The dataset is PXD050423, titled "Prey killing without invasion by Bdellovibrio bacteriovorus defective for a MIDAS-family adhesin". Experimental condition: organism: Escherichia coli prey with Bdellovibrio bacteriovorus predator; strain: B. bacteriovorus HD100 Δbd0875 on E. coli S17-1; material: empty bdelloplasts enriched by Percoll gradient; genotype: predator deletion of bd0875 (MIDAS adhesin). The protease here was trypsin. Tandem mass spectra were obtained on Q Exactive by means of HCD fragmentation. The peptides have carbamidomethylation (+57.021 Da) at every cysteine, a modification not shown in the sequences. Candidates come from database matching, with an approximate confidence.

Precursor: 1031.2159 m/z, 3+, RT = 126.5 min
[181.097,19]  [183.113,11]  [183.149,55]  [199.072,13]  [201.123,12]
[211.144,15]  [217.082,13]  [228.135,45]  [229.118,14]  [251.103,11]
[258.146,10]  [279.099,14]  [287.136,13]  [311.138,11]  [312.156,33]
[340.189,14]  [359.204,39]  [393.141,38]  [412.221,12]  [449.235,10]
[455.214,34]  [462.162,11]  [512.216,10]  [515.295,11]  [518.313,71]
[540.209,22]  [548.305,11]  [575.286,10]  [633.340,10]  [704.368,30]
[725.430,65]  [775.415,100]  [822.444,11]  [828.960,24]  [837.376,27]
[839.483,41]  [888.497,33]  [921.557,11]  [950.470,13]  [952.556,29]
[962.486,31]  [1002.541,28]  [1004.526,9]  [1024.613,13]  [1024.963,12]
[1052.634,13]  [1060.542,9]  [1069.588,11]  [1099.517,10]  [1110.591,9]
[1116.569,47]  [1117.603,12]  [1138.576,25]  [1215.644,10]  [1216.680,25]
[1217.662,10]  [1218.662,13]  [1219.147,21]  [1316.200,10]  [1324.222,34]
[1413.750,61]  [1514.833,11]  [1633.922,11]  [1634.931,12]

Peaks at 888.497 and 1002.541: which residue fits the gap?
The spacing comes out at 114.044. That corresponds to asparagine (N), residue mass 114.043.

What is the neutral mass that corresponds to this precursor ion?
Applying (m/z − 1.00728) × 3 yields 3090.626 Da.

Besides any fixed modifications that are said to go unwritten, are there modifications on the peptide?
Modifications to report: none.

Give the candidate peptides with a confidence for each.
1. ESIDPIEAVRPAWLTPTVNNIAADLMVR (confidence 99%)

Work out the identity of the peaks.
518.31 is y4, 633.34 is y5, 704.37 is y6, 775.42 is y7, 888.50 is y8, 1002.54 is y9, 1215.64 is y11, 1413.75 is y13, 1069.59 is y19++, 1219.15 is y22++, 1324.22 is y24++, 217.08 is b2, 1110.59 is b10, 199.07 is b2-H2O, 312.16 is b3-H2O, 340.19 is int. PIE, 412.22 is int. PTVN, 455.21 is int. DPIE

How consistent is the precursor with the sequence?
The m/z should be 1031.2130 in theory, so the error is +2.8 ppm.